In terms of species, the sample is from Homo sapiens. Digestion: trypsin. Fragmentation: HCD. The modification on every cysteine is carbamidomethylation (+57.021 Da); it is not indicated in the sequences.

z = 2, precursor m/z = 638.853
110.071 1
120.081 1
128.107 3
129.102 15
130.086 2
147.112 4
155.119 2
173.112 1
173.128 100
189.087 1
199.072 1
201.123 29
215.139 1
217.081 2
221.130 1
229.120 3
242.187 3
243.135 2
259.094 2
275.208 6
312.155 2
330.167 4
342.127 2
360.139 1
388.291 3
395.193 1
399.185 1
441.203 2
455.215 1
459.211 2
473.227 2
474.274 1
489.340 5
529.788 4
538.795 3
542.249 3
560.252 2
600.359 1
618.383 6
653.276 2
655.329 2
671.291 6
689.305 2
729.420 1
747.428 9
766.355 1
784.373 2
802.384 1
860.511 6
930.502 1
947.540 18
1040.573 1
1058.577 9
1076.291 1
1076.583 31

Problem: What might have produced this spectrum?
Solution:
  TVESLEETLKK | 99%

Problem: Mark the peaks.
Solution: 129.10 is y1-H2O, 130.09 is y1-NH3, 147.11 is y1, 173.13 is a2, 189.09 is int(ES-CO), 199.07 is int(ES-H2O), 201.12 is b2, 215.14 is int(TL), 217.08 is int(ES), 229.12 is int(VE), 242.19 is int(LK), 243.14 is int(LE), 259.09 is int(EE), 275.21 is y2, 312.16 is b3-H2O, 330.17 is b3, 342.13 is int(EET-H2O), 360.14 is int(EET), 388.29 is y3, 399.19 is b4-H2O, 459.21 is int(ESLE), 473.23 is int(LEET), 474.27 is y8^2, 489.34 is y4, 529.79 is y9-H2O^2, 538.80 is y9^2, 618.38 is y5, 729.42 is y6-H2O, 747.43 is y6, 860.51 is y7, 947.54 is y8, 1058.58 is y9-H2O, 1076.58 is y9

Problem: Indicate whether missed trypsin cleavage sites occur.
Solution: Yes; the enzyme missed 1, after K10.

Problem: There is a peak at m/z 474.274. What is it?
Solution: At m/z 474.274 the ion is y8^2, which denotes the last 8 residues (SLEETLKK), charge 2+.

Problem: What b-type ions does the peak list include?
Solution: b2 and b3.

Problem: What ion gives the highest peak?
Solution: At m/z 173.128 the ion is a2, which denotes the first 2 residues (TV), charge 1+, minus CO.